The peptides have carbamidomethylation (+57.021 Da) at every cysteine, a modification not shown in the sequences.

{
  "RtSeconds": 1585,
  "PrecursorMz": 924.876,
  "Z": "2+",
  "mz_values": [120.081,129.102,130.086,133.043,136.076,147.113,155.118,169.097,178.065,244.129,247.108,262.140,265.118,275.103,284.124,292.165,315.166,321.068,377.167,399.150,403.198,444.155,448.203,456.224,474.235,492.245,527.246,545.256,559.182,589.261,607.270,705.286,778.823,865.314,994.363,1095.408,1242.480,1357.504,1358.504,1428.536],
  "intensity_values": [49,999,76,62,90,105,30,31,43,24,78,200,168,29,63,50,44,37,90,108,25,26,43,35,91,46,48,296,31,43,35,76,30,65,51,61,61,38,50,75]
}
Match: EYKADFTECCPADDK
Estimated confidence: 99%
Modified residues: only the fixed ones; Share of listed intensity explained: 94%; Cleavages seen: 13 of 14; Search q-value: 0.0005; Source protein: Albumin (ALB, P35747); Protein positions: 183-197; Organism: Equus caballus; Precursor neutral mass: 1847.737 Da; Peptide ends: one end was not made by the enzyme; Order not shown by the fragments: E1-Y2
Marked peaks:
ion	m/z
y(1)	147.113
y(2)	262.140
y(3)	377.167
y(4)	448.203
y(5)	545.256
y(6)	705.286
y(7)	865.314
y(8)	994.363
y(9)	1095.408
y(10)	1242.480
y(11)	1357.504
y(12)	1428.536
y(13)²⁺	778.823
b(4)	492.245
b(5)	607.270
y(1)-H2O	129.102
y(1)-NH3	130.086
y(2)-H2O	244.129
y(5)-H2O	527.246
b(2)-H2O	275.103
b(3)-H2O	403.198
b(4)-H2O	474.235
b(5)-H2O	589.261
a(2)	265.118
PA internal	169.097
PAD internal	284.124
YK internal	292.165
KAD internal	315.166
CC internal	321.068
PADD internal	399.150
CPAD internal	444.155
imm(F)	120.081
imm(C(cam))	133.043
imm(Y)	136.076
y(11)+i	1358.504

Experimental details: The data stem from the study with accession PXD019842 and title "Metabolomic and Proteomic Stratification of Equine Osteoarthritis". Organism(s): Equus caballus. Conditions of this sample: material: synovial fluid; extract: native (no depletion). Proteins were digested with trypsin. MS used: Q Exactive.